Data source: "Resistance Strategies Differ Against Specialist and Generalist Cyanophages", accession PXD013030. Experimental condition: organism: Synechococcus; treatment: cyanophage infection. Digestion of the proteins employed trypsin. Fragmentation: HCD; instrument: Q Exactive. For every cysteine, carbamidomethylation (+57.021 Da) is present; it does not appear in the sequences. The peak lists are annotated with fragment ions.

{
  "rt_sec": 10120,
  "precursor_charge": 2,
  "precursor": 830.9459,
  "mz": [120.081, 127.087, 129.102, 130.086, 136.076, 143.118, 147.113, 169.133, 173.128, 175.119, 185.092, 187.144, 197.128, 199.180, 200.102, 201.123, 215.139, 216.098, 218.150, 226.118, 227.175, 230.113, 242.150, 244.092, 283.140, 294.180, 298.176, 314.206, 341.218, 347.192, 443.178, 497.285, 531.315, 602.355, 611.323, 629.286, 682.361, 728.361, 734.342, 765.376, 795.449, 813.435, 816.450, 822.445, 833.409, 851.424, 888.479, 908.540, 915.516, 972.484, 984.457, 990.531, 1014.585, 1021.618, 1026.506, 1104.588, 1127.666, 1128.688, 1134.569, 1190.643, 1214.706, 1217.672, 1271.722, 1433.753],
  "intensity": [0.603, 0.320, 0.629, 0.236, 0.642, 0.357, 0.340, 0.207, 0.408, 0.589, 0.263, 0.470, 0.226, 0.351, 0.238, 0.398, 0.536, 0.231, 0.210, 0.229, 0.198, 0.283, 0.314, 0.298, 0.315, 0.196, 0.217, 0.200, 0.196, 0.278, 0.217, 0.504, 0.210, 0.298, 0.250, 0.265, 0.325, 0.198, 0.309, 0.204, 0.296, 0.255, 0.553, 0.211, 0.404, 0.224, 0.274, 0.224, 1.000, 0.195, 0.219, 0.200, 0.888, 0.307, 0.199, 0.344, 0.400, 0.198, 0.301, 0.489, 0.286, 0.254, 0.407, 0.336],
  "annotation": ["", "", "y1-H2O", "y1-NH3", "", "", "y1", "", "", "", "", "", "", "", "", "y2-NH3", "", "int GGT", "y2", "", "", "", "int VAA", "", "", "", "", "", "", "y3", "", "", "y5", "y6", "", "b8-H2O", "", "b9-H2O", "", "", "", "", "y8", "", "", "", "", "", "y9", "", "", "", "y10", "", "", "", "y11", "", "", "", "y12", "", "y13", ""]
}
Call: SSGGTGSLVVDVAAIEAK
How sure: strong
Other candidates: none
Modifications: none | Molecular formula: C70H121N19O27 | Monoisotopic mass: 1659.8679 Da | Precursor error: +5.6 ppm | Cleavages seen: 11 of 17 | Residues the ladder does not order: S1-T5, D11-V12, A14-I15